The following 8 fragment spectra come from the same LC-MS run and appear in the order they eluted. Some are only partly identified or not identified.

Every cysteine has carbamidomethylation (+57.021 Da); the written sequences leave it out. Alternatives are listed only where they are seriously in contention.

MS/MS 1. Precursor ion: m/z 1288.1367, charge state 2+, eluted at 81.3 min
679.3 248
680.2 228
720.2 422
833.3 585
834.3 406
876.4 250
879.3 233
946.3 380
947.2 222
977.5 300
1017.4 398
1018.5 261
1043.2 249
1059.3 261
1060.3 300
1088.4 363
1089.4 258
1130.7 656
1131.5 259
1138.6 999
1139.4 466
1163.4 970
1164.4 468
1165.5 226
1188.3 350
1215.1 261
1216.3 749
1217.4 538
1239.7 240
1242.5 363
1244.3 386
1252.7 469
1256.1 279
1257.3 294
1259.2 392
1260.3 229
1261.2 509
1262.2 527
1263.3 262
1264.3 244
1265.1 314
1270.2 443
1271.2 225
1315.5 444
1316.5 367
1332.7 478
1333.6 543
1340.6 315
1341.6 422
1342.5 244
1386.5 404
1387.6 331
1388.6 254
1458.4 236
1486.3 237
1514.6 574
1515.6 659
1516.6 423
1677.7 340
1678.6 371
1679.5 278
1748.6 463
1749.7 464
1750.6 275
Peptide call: SINPDEAVAYGAAVQAAILSGEGNEK isolated at M+1, 70%; SINPDEAVAYGAAVQ(deam)AAILSGEGNEK, 10%
Peak labels, assuming the first:
679.3 248 unassigned
680.2 228 unassigned
720.2 422 y7
833.3 585 y8
834.3 406 y8+i
876.4 250 unassigned
879.3 233 b9-H2O
946.3 380 y9
947.2 222 y9+i
977.5 300 unassigned
1017.4 398 y10
1018.5 261 y10+i
1043.2 249 b10-NH3
1059.3 261 unassigned
1060.3 300 b10
1088.4 363 y11
1089.4 258 unassigned
1130.7 656 y23^2
1131.5 259 unassigned
1138.6 999 unassigned
1139.4 466 unassigned
1163.4 970 unassigned
1164.4 468 unassigned
1165.5 226 unassigned
1188.3 350 b12
1215.1 261 unassigned
1216.3 749 y12
1217.4 538 y12+i
1239.7 240 unassigned
1242.5 363 unassigned
1244.3 386 unassigned
1252.7 469 unassigned
1256.1 279 unassigned
1257.3 294 unassigned
1259.2 392 unassigned
1260.3 229 unassigned
1261.2 509 unassigned
1262.2 527 unassigned
1263.3 262 unassigned
1264.3 244 unassigned
1265.1 314 unassigned
1270.2 443 unassigned
1271.2 225 unassigned
1315.5 444 y13
1316.5 367 y13+i
1332.7 478 unassigned
1333.6 543 unassigned
1340.6 315 unassigned
1341.6 422 unassigned
1342.5 244 unassigned
1386.5 404 y14
1387.6 331 y14+i
1388.6 254 unassigned
1458.4 236 unassigned
1486.3 237 unassigned
1514.6 574 y16
1515.6 659 y16+i
1516.6 423 unassigned
1677.7 340 y17
1678.6 371 y17+i
1679.5 278 unassigned
1748.6 463 y18
1749.7 464 y18+i
1750.6 275 unassigned

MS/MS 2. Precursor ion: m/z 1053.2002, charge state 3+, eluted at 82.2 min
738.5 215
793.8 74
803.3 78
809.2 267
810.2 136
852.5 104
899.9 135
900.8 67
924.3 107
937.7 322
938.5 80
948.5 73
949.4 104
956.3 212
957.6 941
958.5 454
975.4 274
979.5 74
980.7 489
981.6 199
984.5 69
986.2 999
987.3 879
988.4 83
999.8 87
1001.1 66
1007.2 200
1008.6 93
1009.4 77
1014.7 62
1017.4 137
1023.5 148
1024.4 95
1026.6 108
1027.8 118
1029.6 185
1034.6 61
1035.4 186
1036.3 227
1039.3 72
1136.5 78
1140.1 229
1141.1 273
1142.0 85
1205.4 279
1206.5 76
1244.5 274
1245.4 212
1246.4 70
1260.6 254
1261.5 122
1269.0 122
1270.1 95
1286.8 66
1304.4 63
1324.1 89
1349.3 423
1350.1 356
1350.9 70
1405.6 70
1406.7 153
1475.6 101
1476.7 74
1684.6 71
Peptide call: YAIICQEN(-nh3)GLVPIVEPEILVDGPHDIDR, 70%
Peak labels:
738.5 215 y13^2
793.8 74 y14-H2O^2
803.3 78 unassigned
809.2 267 y7
810.2 136 y7+i
852.5 104 y15^2
899.9 135 y24^3 or y16-H2O^2
900.8 67 unassigned
924.3 107 y8
937.7 322 y25^3
938.5 80 unassigned
948.5 73 y17-H2O^2
949.4 104 unassigned
956.3 212 unassigned
957.6 941 y17^2
958.5 454 unassigned
975.4 274 b8
979.5 74 unassigned
980.7 489 unassigned
981.6 199 unassigned
984.5 69 unassigned
986.2 999 unassigned
987.3 879 unassigned
988.4 83 unassigned
999.8 87 unassigned
1001.1 66 unassigned
1007.2 200 y18^2
1008.6 93 unassigned
1009.4 77 unassigned
1014.7 62 unassigned
1017.4 137 unassigned
1023.5 148 y9
1024.4 95 y9+i
1026.6 108 unassigned
1027.8 118 unassigned
1029.6 185 unassigned
1034.6 61 unassigned
1035.4 186 unassigned
1036.3 227 unassigned
1039.3 72 unassigned
1136.5 78 y10
1140.1 229 unassigned
1141.1 273 y21^2
1142.0 85 unassigned
1205.4 279 y22^2
1206.5 76 unassigned
1244.5 274 b11
1245.4 212 b11+i
1246.4 70 unassigned
1260.6 254 unassigned
1261.5 122 unassigned
1269.0 122 y23^2
1270.1 95 unassigned
1286.8 66 unassigned
1304.4 63 unassigned
1324.1 89 unassigned
1349.3 423 y24^2
1350.1 356 unassigned
1350.9 70 unassigned
1405.6 70 y25^2
1406.7 153 unassigned
1475.6 101 y13
1476.7 74 y13+i
1684.6 71 unassigned

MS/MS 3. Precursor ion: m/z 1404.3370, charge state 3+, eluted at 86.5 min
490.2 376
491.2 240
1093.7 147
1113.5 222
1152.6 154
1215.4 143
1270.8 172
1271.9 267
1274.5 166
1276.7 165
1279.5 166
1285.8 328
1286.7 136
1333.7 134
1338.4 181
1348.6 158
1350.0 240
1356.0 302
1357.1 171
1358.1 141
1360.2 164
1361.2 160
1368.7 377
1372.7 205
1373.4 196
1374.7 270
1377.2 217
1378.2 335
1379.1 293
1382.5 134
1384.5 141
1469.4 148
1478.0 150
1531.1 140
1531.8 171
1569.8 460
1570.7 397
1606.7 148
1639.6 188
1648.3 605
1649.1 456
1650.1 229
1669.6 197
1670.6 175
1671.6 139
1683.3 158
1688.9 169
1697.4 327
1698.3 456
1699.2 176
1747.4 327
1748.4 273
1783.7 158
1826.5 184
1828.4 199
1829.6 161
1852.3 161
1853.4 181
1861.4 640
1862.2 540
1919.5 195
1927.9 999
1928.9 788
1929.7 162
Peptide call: GADIPTYVVGVNAQDYDHDVANIISN(deam)ASCTTNCLAPFVK, 35%; GADIPTYVVGVNAQDYDHDVANIISNASCTTN(deam)CLAPFVK, 30%; GADIPTYVVGVNAQDYDHDVAN(deam)IISNASCTTNCLAPFVK, 15%
Peak labels, assuming the first:
490.2 376 y4
491.2 240 unassigned
1093.7 147 unassigned
1113.5 222 unassigned
1152.6 154 unassigned
1215.4 143 unassigned
1270.8 172 unassigned
1271.9 267 unassigned
1274.5 166 y23^2
1276.7 165 unassigned
1279.5 166 unassigned
1285.8 328 y35^3
1286.7 136 unassigned
1333.7 134 unassigned
1338.4 181 unassigned
1348.6 158 unassigned
1350.0 240 unassigned
1356.0 302 y24^2
1357.1 171 unassigned
1358.1 141 unassigned
1360.2 164 unassigned
1361.2 160 unassigned
1368.7 377 b14-NH3
1372.7 205 unassigned
1373.4 196 unassigned
1374.7 270 unassigned
1377.2 217 unassigned
1378.2 335 unassigned
1379.1 293 unassigned
1382.5 134 unassigned
1384.5 141 unassigned
1469.4 148 unassigned
1478.0 150 y26^2
1531.1 140 b29^2
1531.8 171 unassigned
1569.8 460 unassigned
1570.7 397 unassigned
1606.7 148 unassigned
1639.6 188 unassigned
1648.3 605 y30^2
1649.1 456 unassigned
1650.1 229 unassigned
1669.6 197 unassigned
1670.6 175 unassigned
1671.6 139 unassigned
1683.3 158 unassigned
1688.9 169 unassigned
1697.4 327 unassigned
1698.3 456 unassigned
1699.2 176 unassigned
1747.4 327 y32^2
1748.4 273 unassigned
1783.7 158 y16
1826.5 184 unassigned
1828.4 199 unassigned
1829.6 161 unassigned
1852.3 161 b35-H2O^2
1853.4 181 unassigned
1861.4 640 b35^2
1862.2 540 unassigned
1919.5 195 unassigned
1927.9 999 y35^2
1928.9 788 unassigned
1929.7 162 unassigned

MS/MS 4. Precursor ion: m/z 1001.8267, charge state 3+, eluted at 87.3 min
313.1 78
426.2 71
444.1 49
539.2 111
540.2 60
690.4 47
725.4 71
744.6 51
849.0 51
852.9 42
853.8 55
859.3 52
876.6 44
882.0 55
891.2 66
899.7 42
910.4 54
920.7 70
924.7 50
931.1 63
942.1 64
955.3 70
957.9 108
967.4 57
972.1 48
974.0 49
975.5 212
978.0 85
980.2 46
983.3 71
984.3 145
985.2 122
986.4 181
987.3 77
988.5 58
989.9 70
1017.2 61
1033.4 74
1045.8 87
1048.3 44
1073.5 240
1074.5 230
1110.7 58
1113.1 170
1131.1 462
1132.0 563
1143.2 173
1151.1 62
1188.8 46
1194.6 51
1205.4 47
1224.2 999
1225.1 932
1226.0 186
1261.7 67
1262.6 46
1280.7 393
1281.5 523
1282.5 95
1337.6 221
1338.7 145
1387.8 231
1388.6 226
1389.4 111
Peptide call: TQTIIWN(deam)GPMGVFEFDKFAMGTEAIAK, 85%
Chemical formula: C138H207N31O40S2 | Intensity explained: 38%
Peak labels:
313.1 78 unassigned
426.2 71 b4-H2O
444.1 49 b4
539.2 111 unassigned
540.2 60 unassigned
690.4 47 unassigned
725.4 71 b6-H2O
744.6 51 unassigned
849.0 51 unassigned
852.9 42 unassigned
853.8 55 unassigned
859.3 52 unassigned
876.6 44 unassigned
882.0 55 unassigned
891.2 66 unassigned
899.7 42 unassigned
910.4 54 b16-H2O^2
920.7 70 unassigned
924.7 50 unassigned
931.1 63 y17^2
942.1 64 unassigned
955.3 70 unassigned
957.9 108 unassigned
967.4 57 unassigned
972.1 48 unassigned
974.0 49 unassigned
975.5 212 unassigned
978.0 85 unassigned
980.2 46 unassigned
983.3 71 unassigned
984.3 145 unassigned
985.2 122 unassigned
986.4 181 unassigned
987.3 77 unassigned
988.5 58 unassigned
989.9 70 unassigned
1017.2 61 unassigned
1033.4 74 unassigned
1045.8 87 unassigned
1048.3 44 unassigned
1073.5 240 y20^2
1074.5 230 unassigned
1110.7 58 unassigned
1113.1 170 unassigned
1131.1 462 y21^2
1132.0 563 unassigned
1143.2 173 unassigned
1151.1 62 unassigned
1188.8 46 unassigned
1194.6 51 unassigned
1205.4 47 unassigned
1224.2 999 y22^2
1225.1 932 unassigned
1226.0 186 unassigned
1261.7 67 unassigned
1262.6 46 unassigned
1280.7 393 y23^2
1281.5 523 y12
1282.5 95 y12+i
1337.6 221 b24^2 or y24^2
1338.7 145 unassigned
1387.8 231 y25^2
1388.6 226 unassigned
1389.4 111 unassigned

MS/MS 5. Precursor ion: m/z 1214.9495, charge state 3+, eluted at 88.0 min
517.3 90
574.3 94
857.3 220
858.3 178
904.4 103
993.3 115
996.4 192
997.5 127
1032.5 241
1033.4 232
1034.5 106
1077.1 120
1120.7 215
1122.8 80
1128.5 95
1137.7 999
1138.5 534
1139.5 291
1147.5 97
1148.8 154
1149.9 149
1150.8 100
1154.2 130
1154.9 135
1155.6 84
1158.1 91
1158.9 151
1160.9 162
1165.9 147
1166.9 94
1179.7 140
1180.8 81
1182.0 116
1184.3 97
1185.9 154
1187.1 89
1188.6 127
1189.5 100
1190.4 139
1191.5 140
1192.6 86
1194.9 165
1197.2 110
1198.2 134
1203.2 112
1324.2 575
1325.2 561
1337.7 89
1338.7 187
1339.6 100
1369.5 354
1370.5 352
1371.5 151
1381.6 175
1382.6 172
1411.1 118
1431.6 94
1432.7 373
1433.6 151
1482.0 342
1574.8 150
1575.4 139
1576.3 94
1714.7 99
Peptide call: AGGPLGEVTDPLYPGGSFDPLGLADDPEAFAELKVK, 40%
Peak labels:
517.3 90 unassigned
574.3 94 unassigned
857.3 220 unassigned
858.3 178 unassigned
904.4 103 unassigned
993.3 115 unassigned
996.4 192 unassigned
997.5 127 unassigned
1032.5 241 unassigned
1033.4 232 unassigned
1034.5 106 unassigned
1077.1 120 unassigned
1120.7 215 unassigned
1122.8 80 unassigned
1128.5 95 unassigned
1137.7 999 unassigned
1138.5 534 unassigned
1139.5 291 unassigned
1147.5 97 unassigned
1148.8 154 unassigned
1149.9 149 unassigned
1150.8 100 unassigned
1154.2 130 unassigned
1154.9 135 unassigned
1155.6 84 unassigned
1158.1 91 unassigned
1158.9 151 unassigned
1160.9 162 unassigned
1165.9 147 unassigned
1166.9 94 unassigned
1179.7 140 unassigned
1180.8 81 unassigned
1182.0 116 unassigned
1184.3 97 unassigned
1185.9 154 unassigned
1187.1 89 unassigned
1188.6 127 unassigned
1189.5 100 unassigned
1190.4 139 unassigned
1191.5 140 y35^3
1192.6 86 unassigned
1194.9 165 unassigned
1197.2 110 unassigned
1198.2 134 unassigned
1203.2 112 unassigned
1324.2 575 unassigned
1325.2 561 unassigned
1337.7 89 unassigned
1338.7 187 unassigned
1339.6 100 unassigned
1369.5 354 b28^2
1370.5 352 unassigned
1371.5 151 unassigned
1381.6 175 unassigned
1382.6 172 unassigned
1411.1 118 unassigned
1431.6 94 y27^2
1432.7 373 y13
1433.6 151 y13+i
1482.0 342 y28^2
1574.8 150 unassigned
1575.4 139 unassigned
1576.3 94 unassigned
1714.7 99 unassigned

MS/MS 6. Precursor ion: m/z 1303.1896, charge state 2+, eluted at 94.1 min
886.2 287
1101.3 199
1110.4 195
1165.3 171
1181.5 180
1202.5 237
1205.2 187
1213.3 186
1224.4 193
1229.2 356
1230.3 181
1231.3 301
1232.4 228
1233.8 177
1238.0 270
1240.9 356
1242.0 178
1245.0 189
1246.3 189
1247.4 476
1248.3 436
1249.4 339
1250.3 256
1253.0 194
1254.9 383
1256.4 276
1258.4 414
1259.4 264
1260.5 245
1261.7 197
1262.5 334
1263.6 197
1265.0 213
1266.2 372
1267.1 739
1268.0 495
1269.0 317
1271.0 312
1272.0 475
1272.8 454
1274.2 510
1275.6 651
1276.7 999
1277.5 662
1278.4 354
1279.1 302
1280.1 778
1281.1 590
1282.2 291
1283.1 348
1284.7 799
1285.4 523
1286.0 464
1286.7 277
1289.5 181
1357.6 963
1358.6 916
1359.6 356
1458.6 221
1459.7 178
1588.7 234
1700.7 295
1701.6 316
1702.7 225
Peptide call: KLVGYLVDEENVQVVSITGMGGLGK, 30%
Peak labels:
886.2 287 unassigned
1101.3 199 unassigned
1110.4 195 unassigned
1165.3 171 unassigned
1181.5 180 unassigned
1202.5 237 unassigned
1205.2 187 unassigned
1213.3 186 unassigned
1224.4 193 unassigned
1229.2 356 unassigned
1230.3 181 unassigned
1231.3 301 unassigned
1232.4 228 unassigned
1233.8 177 unassigned
1238.0 270 unassigned
1240.9 356 unassigned
1242.0 178 unassigned
1245.0 189 unassigned
1246.3 189 unassigned
1247.4 476 unassigned
1248.3 436 unassigned
1249.4 339 unassigned
1250.3 256 unassigned
1253.0 194 unassigned
1254.9 383 unassigned
1256.4 276 unassigned
1258.4 414 unassigned
1259.4 264 unassigned
1260.5 245 unassigned
1261.7 197 unassigned
1262.5 334 unassigned
1263.6 197 unassigned
1265.0 213 unassigned
1266.2 372 unassigned
1267.1 739 unassigned
1268.0 495 unassigned
1269.0 317 unassigned
1271.0 312 unassigned
1272.0 475 unassigned
1272.8 454 unassigned
1274.2 510 unassigned
1275.6 651 unassigned
1276.7 999 unassigned
1277.5 662 unassigned
1278.4 354 unassigned
1279.1 302 unassigned
1280.1 778 unassigned
1281.1 590 unassigned
1282.2 291 unassigned
1283.1 348 unassigned
1284.7 799 unassigned
1285.4 523 unassigned
1286.0 464 unassigned
1286.7 277 unassigned
1289.5 181 unassigned
1357.6 963 unassigned
1358.6 916 unassigned
1359.6 356 unassigned
1458.6 221 unassigned
1459.7 178 unassigned
1588.7 234 y16
1700.7 295 unassigned
1701.6 316 unassigned
1702.7 225 unassigned

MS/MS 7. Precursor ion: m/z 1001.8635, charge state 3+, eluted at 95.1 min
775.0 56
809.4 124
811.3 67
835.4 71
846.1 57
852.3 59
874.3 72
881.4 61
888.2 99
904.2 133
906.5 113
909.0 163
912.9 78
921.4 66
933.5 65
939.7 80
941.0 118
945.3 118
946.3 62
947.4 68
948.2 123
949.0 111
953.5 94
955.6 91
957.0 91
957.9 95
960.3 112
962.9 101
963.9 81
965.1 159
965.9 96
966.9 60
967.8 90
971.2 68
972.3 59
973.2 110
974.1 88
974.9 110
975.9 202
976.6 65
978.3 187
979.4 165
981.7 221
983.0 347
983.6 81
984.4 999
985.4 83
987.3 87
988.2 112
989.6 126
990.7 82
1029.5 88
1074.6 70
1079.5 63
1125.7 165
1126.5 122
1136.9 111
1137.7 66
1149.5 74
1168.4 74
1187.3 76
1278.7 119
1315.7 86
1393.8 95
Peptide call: LMEPVYLVEIQAPEQALGGIYSVLN(deam)QK, 50%; LMEPVYLVEIQAPEQALGGIYSVLNQ(deam)K, 20%
Peak labels, assuming the first:
775.0 56 unassigned
809.4 124 y15^2
811.3 67 unassigned
835.4 71 y7-NH3
846.1 57 unassigned
852.3 59 y7
874.3 72 unassigned
881.4 61 unassigned
888.2 99 unassigned
904.2 133 unassigned
906.5 113 b16^2
909.0 163 y17^2
912.9 78 unassigned
921.4 66 unassigned
933.5 65 unassigned
939.7 80 unassigned
941.0 118 unassigned
945.3 118 unassigned
946.3 62 unassigned
947.4 68 unassigned
948.2 123 unassigned
949.0 111 unassigned
953.5 94 unassigned
955.6 91 unassigned
957.0 91 unassigned
957.9 95 unassigned
960.3 112 unassigned
962.9 101 unassigned
963.9 81 unassigned
965.1 159 unassigned
965.9 96 unassigned
966.9 60 unassigned
967.8 90 unassigned
971.2 68 unassigned
972.3 59 unassigned
973.2 110 unassigned
974.1 88 unassigned
974.9 110 unassigned
975.9 202 unassigned
976.6 65 unassigned
978.3 187 unassigned
979.4 165 unassigned
981.7 221 unassigned
983.0 347 b18-H2O^2
983.6 81 unassigned
984.4 999 unassigned
985.4 83 unassigned
987.3 87 unassigned
988.2 112 unassigned
989.6 126 unassigned
990.7 82 unassigned
1029.5 88 unassigned
1074.6 70 b9
1079.5 63 unassigned
1125.7 165 unassigned
1126.5 122 unassigned
1136.9 111 unassigned
1137.7 66 unassigned
1149.5 74 unassigned
1168.4 74 unassigned
1187.3 76 unassigned
1278.7 119 unassigned
1315.7 86 b11 or y24^2
1393.8 95 unassigned

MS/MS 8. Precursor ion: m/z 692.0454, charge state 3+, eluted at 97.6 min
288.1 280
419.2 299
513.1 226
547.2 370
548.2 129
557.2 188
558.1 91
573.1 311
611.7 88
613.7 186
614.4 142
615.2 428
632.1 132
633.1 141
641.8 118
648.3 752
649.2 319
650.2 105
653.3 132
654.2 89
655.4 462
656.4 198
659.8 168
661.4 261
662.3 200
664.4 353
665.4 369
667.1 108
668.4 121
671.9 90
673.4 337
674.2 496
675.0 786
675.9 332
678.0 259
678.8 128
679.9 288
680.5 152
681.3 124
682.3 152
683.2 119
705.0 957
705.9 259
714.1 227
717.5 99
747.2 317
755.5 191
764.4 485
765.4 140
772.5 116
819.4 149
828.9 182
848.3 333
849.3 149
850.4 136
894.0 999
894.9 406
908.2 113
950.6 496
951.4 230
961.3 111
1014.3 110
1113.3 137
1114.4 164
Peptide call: LQN(deam)GVTATDLVLTVTQMLR, 85%; LQ(deam)NGVTATDLVLTVTQMLR, 5%
Chemical formula: C89H156N24O30S | Intensity explained: 48%
Peak labels, assuming the first:
288.1 280 y2
419.2 299 y3
513.1 226 b5
547.2 370 y4
548.2 129 y4+i
557.2 188 b11^2
558.1 91 unassigned
573.1 311 unassigned
611.7 88 unassigned
613.7 186 b12^2
614.4 142 unassigned
615.2 428 unassigned
632.1 132 unassigned
633.1 141 unassigned
641.8 118 unassigned
648.3 752 y5
649.2 319 y5+i
650.2 105 unassigned
653.3 132 unassigned
654.2 89 unassigned
655.4 462 b13-H2O^2
656.4 198 unassigned
659.8 168 unassigned
661.4 261 unassigned
662.3 200 unassigned
664.4 353 b13^2
665.4 369 unassigned
667.1 108 unassigned
668.4 121 unassigned
671.9 90 unassigned
673.4 337 unassigned
674.2 496 unassigned
675.0 786 unassigned
675.9 332 unassigned
678.0 259 unassigned
678.8 128 unassigned
679.9 288 unassigned
680.5 152 unassigned
681.3 124 unassigned
682.3 152 unassigned
683.2 119 unassigned
705.0 957 b14-H2O^2
705.9 259 unassigned
714.1 227 b14^2
717.5 99 unassigned
747.2 317 y6
755.5 191 b15-H2O^2
764.4 485 b15^2
765.4 140 unassigned
772.5 116 unassigned
819.4 149 b16-H2O^2
828.9 182 unassigned
848.3 333 y7
849.3 149 y7+i
850.4 136 unassigned
894.0 999 b17^2
894.9 406 unassigned
908.2 113 unassigned
950.6 496 b18^2
951.4 230 unassigned
961.3 111 y8
1014.3 110 unassigned
1113.3 137 unassigned
1114.4 164 unassigned

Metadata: The peptides come from proteins digested with trypsin. Fragmentation: CID. The fragment scans are low resolution (about ±0.5 m/z).